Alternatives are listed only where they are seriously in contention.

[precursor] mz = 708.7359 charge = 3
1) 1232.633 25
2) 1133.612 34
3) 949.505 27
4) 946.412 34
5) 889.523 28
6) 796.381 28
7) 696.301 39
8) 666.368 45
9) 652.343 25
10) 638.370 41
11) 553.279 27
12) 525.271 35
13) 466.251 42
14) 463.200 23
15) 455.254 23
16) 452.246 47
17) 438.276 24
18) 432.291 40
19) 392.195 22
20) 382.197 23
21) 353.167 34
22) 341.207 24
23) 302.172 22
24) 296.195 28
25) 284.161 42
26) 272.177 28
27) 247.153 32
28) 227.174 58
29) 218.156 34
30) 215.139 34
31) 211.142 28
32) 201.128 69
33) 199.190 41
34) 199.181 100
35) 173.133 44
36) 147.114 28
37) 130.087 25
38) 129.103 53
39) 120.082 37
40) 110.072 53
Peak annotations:
mz,ion
110.072,H immonium
130.087,y1-NH3
147.114,y1
199.181,a2
227.174,b2
889.523,y9
949.505,y18++
1133.612,y11
Possible sequences:
1. LLLSLSQHVDESGLSLTLAK 0.60

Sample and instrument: The sample under study is from Mus musculus. Recorded for this sample: material: testis; genotype: pAcr-EGFP transgenic; extract: anti-GFP immunoprecipitation. The protease used was trypsin. The instrument in this experiment was TripleTOF 5600.